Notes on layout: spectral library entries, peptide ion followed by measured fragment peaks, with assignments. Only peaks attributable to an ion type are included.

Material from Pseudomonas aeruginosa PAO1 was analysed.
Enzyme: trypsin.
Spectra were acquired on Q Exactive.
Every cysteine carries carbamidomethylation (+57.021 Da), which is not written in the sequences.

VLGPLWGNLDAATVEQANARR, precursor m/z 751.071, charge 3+
159.091		16 [immonium W]
175.119		14 [y1]
185.164		28 [a2]
268.165		12 [LGP internal]
454.240		5 [GPLW internal]
593.820		29 [y11 2+]
651.329		6 [y12 2+]
661.339		6 [y18 3+]
707.877		14 [y13 2+]
764.890		15 [y14 2+]
793.405		100 [y15 2+]
886.443		84 [y16 2+]
942.984		15 [y17 2+]
991.508		19 [y18 2+]
1020.021		38 [y19 2+]
1186.632		5 [y11]
Conf.: 99%

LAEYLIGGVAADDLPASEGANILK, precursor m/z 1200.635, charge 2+
185.128		13 [b2]
249.160		3 [YL-CO internal]
260.197		8 [y2]
277.155		9 [YL internal]
293.113		10 [EY internal]
314.170		27 [b3]
327.202		4 [IGGV internal]
356.192		3 [GANI internal]
364.149		20 [AEY internal]
388.186		3 [EYL-H2O internal]
390.236		9 [YLI internal]
406.196		9 [EYL internal]
449.238		14 [a4]
477.232		42 [b4]
487.321		4 [y4]
519.280		5 [EYLI internal]
562.322		26 [a5]
590.318		53 [b5]
615.387		18 [y6]
675.405		4 [a6]
703.403		16 [b6]
744.430		8 [y7]
817.446		10 [b8]
831.454		14 [y8]
916.512		10 [b9]
981.525		3 [y10-H2O]
987.560		5 [b10]
999.544		85 [y10]
1112.635		29 [y11]
1227.654		18 [y12]
1342.679		32 [y13]
1413.724		46 [y14]
1484.756		71 [y15]
1583.811		15 [y16]
1640.838		29 [y17]
1641.843		32 [y17 isotope]
1679.853		3 [y18-H2O]
1680.836		4 [y18-NH3]
1697.869		100 [y18]
1810.949		32 [y19]
1924.031		3 [y20]
1925.034		5 [y20 isotope]
Conf.: 99%

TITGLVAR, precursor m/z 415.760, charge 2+
72.081		22 [immonium V]
74.061		5 [a1]
86.097		64 [immonium L/I]
112.087		2 [immonium R-NH3]
159.077		2 [TG internal]
175.119		19 [y1]
187.144		100 [a2]
215.139		16 [b2]
246.156		2 [y2]
272.159		5 [ITG internal]
328.197		1 [y3-NH3]
345.223		5 [y3]
356.231		2 [y7-H2O 2+]
406.752		3 [prec-H2O 2+]
458.308		3 [y4]
515.331		12 [y5]
616.378		45 [y6]
Conf.: 99%